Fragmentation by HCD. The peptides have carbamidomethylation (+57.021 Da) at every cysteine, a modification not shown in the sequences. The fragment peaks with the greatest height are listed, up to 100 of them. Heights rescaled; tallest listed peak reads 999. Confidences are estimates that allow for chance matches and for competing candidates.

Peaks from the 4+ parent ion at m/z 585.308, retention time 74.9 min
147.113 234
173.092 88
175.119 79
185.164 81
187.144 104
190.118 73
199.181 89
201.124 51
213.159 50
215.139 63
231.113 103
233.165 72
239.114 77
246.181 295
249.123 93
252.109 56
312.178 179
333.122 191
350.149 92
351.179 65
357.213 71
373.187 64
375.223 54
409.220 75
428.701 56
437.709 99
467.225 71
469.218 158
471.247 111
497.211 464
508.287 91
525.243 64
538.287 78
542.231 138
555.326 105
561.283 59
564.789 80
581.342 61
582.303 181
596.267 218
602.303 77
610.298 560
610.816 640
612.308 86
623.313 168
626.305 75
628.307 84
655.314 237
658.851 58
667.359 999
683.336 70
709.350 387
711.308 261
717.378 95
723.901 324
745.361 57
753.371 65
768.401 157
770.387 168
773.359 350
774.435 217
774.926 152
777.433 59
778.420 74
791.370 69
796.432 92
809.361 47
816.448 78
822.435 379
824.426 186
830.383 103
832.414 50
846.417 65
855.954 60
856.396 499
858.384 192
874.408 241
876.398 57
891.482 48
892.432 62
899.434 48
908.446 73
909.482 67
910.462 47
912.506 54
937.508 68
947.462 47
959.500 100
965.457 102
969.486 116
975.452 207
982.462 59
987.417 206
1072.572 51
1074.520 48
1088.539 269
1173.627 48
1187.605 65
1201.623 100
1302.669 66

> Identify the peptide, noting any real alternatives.
EFTHLYTLIVRPDNTYEVK, very high

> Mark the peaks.
147.113: y1
246.181: y2
249.123: a2
357.213: y3-H2O
375.223: y3
437.709: b7-H2O++
497.211: b4-H2O
538.287: y4
561.283: y9++
602.303: y10-NH3++
610.298: b5-H2O
610.816: y10++
628.307: b5
658.851: y11-NH3++
667.359: y11++
723.901: y12++
753.371: y6
773.359: b6-H2O
791.370: b6
855.954: y14++
874.408: b7-H2O
912.506: y15++
965.457: y8